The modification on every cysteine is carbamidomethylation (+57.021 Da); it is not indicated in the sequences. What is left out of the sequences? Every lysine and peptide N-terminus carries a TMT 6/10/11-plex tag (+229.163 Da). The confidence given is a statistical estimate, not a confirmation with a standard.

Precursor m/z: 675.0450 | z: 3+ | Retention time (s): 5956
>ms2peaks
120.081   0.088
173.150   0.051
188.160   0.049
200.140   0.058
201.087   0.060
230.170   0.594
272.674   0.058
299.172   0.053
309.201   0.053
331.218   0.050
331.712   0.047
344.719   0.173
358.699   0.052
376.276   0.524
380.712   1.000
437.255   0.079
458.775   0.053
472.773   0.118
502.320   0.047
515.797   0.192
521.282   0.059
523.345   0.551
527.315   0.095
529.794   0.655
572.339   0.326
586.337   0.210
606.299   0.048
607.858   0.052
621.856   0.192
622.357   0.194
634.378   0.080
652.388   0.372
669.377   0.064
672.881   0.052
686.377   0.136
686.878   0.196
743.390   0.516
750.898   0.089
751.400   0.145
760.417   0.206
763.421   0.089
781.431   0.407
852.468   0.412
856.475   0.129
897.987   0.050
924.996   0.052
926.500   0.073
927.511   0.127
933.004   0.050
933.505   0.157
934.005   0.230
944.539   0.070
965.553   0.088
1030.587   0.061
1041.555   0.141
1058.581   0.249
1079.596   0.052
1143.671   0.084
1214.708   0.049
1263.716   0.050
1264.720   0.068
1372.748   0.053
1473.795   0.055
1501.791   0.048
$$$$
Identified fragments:
376.276 y1
523.345 y2
652.388 y3
781.431 y4
852.468 y5
965.553 y6
1079.596 y7
1263.716 y9
331.218 b1
272.674 b3++
760.417 b5
380.712 b5++
437.255 b6++
944.539 b7
472.773 b7++
1058.581 b8
529.794 b8++
586.337 b9++
621.856 b10++
686.377 b11++
750.898 b12++
634.378 y3-H2O
763.421 y4-H2O
527.315 b3-NH3
743.390 b5-NH3
856.475 b6-NH3
927.511 b7-NH3
1041.555 b8-NH3
521.282 b8-NH3++
1030.587 a8
669.377 parent-NH3+++
201.087 int. AE
299.172 int. IAN
120.081 F immonium
230.170 intact tag
622.357 b10++ iso1
686.878 b11++ iso1
751.400 b12++ iso1
1264.720 y9 iso1
Best candidate: TGRTDIANLAEEFK
How sure: 99%
Chemical formula: C83[13C]8H149N21[15N]2O28
Calculated mass: 2022.1151 Da
Precursor mass error: -1.0 ppm
Intensity explained: 79%
Protein match: Aconitate hydratase, mitochondrial (Aco2, Q99KI0)
Position in protein: 310-323
Observed mass: 2022.113 Da
Order not fixed by the main ion series: G2-R3, T4-D5

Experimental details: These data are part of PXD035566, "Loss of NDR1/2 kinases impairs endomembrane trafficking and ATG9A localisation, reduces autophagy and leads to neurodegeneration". The biological source of the sample is Mus musculus. Sample details: strain: C57BL/6J background; material: hippocampus; time: postnatal day 20; extract: total proteome (phospho-enrichment flow-through), high-pH reversed-phase fraction; tmt mix: 5 control and 5 Ndr1/2 double knockout hippocampi; fraction: high-pH fraction 4. Digest: trypsin. The instrument in this experiment was Orbitrap Eclipse; ions were fragmented by HCD.